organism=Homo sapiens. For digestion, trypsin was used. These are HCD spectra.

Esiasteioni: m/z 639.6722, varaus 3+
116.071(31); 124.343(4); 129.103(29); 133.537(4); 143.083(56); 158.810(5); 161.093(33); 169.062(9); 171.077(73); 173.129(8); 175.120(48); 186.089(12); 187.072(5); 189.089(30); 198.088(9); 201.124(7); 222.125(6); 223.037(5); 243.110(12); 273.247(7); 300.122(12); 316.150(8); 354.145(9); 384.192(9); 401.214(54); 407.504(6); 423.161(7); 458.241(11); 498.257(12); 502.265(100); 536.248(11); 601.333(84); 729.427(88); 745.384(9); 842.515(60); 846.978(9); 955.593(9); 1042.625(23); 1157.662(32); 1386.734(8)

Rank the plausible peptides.
STEGGQSLDSLIKVTPER
How sure: 99%

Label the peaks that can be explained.
- a2, 161.09
- internal EG-H2O, 169.06
- b2-H2O, 171.08
- internal SL-CO, 173.13
- y1, 175.12
- internal GQ, 186.09
- internal EG, 187.07
- b2, 189.09
- internal SL, 201.12
- internal GGQ, 243.11
- b3-H2O, 300.12
- internal SLD, 316.15
- y3-NH3, 384.19
- y3, 401.21
- y4, 502.27
- y5, 601.33
- y6, 729.43
- y7, 842.52
- y8, 955.59
- y9, 1042.63
- y10, 1157.66